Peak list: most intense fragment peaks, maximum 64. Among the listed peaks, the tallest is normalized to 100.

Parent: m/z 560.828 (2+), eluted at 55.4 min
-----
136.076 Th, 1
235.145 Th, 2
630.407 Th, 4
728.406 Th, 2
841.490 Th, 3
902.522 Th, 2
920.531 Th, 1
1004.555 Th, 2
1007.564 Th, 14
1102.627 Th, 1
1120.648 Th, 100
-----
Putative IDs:
1. VYIDRVRSL (good, 90%)
Modifications: none | Intensity explained: 87% | Bond coverage: 2 of 8 | Source protein: Prelamin-A/C (LMNA, P02545) | Location: 44-52 | Taxon: Homo sapiens | Stretches of unproven order: V1-D4, R5-R7, S8-L9
Annotated peaks: 136.076 imm Y | 235.145 a2 | 630.407 y5 | 728.406 b6-H2O | 841.490 y7-NH3 | 902.522 b7 | 1004.555 y8-NH3 | 1120.648 prec

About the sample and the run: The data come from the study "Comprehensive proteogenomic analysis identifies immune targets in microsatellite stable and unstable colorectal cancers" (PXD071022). The sample was obtained from Homo sapiens. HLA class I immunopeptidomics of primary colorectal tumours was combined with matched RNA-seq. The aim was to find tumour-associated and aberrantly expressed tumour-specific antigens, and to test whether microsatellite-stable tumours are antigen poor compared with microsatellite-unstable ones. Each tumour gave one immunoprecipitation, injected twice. Sample conditions: material: primary tumor tissue (colon); clinical group: colorectal adenocarcinoma; extract: HLA class I peptides (W6/32 immunoprecipitation). Digestion enzyme: none used. The experiment used Orbitrap Ascend as its mass spectrometer.